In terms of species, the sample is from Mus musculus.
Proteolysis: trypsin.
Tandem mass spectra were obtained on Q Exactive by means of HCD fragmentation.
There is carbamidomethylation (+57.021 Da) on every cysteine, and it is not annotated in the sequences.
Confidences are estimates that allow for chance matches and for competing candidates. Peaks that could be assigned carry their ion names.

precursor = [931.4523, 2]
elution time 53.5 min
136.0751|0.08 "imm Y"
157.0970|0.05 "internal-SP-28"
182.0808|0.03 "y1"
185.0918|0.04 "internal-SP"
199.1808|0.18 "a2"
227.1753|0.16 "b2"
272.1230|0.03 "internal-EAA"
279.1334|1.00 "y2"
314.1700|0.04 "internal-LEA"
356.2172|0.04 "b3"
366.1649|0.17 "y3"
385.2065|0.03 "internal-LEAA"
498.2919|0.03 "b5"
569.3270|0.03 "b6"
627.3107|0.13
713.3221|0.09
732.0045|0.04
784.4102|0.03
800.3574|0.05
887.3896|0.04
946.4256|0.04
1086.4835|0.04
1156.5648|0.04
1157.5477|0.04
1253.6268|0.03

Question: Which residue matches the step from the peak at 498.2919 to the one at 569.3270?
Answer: Measured gap 71.0351 versus residue mass 71.0371: a match to alanine (A).

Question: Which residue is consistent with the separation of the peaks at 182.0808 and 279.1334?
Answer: The spacing of 97.0526 matches proline (P), whose residue mass is 97.0528.

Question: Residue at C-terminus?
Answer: Residue: tyrosine (Y).

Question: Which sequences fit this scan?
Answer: LLEAAAQSSK[+114.0429]GYYSPY, firm

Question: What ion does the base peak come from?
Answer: At m/z 279.1334: y2, corresponding to the last 2 residues (PY), charge 1+.

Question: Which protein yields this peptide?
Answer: Plectin (Plec, Q9QXS1), residues 4607 to 4622.

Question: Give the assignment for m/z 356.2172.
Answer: m/z 356.2172 corresponds to b3, i.e. the first 3 residues (LLE), charge 1+.

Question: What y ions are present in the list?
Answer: y1, y2 and y3.